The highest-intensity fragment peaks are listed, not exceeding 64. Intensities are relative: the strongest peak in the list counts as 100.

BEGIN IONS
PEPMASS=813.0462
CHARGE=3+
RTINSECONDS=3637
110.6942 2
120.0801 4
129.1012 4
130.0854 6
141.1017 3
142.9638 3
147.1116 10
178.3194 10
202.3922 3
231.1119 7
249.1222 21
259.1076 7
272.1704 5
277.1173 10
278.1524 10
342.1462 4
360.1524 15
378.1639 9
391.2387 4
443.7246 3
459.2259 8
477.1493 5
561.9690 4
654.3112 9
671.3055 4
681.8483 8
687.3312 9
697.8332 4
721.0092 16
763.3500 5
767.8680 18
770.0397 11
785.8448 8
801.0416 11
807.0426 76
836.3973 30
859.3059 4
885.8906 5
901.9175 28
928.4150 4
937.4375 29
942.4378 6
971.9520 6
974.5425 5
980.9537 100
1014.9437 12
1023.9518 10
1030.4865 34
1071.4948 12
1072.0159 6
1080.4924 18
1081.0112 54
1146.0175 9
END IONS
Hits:
- EFTVSAMHGDMEQAQREVIMK (prob. 99%)
PTMs: none; Calculated monoisotopic mass: 2436.1236 Da; Precursor mass error: -2.8 ppm; Bonds covered: 12 of 20; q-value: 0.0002; Measured neutral mass: 2436.117 Da; Residues the ladder does not order: E1-F2, G9-D10, M11-Q13, A14-V18
Fragment matches:
mz,ion
120.0801,immonium F
129.1012,y1-H2O
130.0854,y1-NH3
147.1116,y1
249.1222,a2
259.1076,b2-H2O
277.1173,b2
278.1524,y2
360.1524,b3-H2O
378.1639,b3
391.2387,y3
459.2259,b4-H2O
681.8483,y11²⁺
687.3312,y18³⁺
721.0092,y19³⁺
767.8680,y13²⁺
807.0426,precursor-H2O³⁺
836.3973,y14²⁺
901.9175,y15²⁺
937.4375,y16²⁺
971.9520,y17-H2O²⁺
974.5425,y8
980.9537,y17²⁺
1014.9437,b18-H2O²⁺
1023.9518,b18²⁺
1030.4865,y18²⁺
1071.4948,b19-H2O²⁺
1080.4924,b19²⁺
1081.0112,y19²⁺
1146.0175,b20²⁺

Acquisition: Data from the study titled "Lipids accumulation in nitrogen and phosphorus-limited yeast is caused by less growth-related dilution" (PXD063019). The study's record names Yarrowia lipolytica and Rhodotorula toruloides. Recorded for this sample: strain: IFO0880; material: cells; method: label-free data-dependent acquisition, Orbitrap Fusion Lumos. Proteins were cut into peptides with trypsin. Spectra were acquired by HCD fragmentation.